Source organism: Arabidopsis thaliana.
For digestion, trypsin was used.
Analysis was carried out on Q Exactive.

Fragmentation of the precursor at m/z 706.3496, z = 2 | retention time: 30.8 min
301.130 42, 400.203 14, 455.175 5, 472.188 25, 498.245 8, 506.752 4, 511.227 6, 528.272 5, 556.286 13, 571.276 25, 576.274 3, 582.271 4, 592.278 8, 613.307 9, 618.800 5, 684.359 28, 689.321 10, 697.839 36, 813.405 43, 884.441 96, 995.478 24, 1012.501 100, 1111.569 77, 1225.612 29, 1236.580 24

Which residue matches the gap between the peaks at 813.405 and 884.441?
The spacing of 71.036 matches alanine (A), whose residue mass is 71.037.

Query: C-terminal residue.
The residue is arginine (R).

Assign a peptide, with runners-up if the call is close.
WNVQAEIVHC(cam)R
ID confidence: confident

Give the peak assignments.
y8 1012.501, y7 884.441, y9 1111.569, y6 813.405, b2 301.130, precursor-NH3 2+ 697.839, y10 1225.612, y5 684.359, y4 571.276, y8-NH3 995.478, b3 400.203, y9 2+ 556.286, y10 2+ 613.307, y8-NH3 2+ 498.245, b4-NH3 511.227, y8 2+ 506.752, b5-NH3 582.271

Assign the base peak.
Peak at m/z 1012.501, assigned y8: the last 8 residues (QAEIVHCR), charge 1+.

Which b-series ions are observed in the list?
b2 and b3.